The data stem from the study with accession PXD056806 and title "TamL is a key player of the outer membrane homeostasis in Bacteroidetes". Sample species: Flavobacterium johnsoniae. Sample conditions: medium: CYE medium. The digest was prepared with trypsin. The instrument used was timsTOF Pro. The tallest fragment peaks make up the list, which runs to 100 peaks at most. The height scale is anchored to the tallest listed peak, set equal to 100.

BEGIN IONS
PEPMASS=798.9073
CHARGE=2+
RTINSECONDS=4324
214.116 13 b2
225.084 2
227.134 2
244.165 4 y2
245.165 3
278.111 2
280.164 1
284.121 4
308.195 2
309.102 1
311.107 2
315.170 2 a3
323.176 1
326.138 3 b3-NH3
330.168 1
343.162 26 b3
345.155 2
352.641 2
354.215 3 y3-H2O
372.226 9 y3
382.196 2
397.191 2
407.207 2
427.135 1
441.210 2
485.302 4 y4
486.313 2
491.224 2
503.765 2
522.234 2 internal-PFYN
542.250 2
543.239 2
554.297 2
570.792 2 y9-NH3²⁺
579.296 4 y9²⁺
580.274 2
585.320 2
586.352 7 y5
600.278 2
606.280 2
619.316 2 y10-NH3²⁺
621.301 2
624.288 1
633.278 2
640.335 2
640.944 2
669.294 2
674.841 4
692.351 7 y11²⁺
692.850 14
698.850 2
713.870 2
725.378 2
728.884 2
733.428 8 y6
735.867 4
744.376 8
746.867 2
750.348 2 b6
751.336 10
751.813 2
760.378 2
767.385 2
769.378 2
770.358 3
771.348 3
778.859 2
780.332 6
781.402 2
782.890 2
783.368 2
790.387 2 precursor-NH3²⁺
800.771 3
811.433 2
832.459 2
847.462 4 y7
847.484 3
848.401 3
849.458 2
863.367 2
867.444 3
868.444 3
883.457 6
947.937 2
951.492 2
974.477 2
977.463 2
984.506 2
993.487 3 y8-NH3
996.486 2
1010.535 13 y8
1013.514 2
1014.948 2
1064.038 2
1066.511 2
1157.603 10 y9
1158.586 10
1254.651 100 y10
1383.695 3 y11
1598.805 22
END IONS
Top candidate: NVEPFYNFTIQPK (prob. 99%)
Molecular formula: C76H109N17O21 | Calculated mass: 1595.7984 Da | Mass error: +1.0 ppm | Share of listed intensity explained: 52% | Backbone bonds with an ion: 10 of 12 | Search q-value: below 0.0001 | From protein: TonB-dependent receptor (Fjoh_0249, A5FND5) | Residues: 215-227 | Protein's organism: Flavobacterium johnsoniae | Neutral mass: 1595.800 Da | Residues whose order the peaks leave open: N1-V2, P12-K13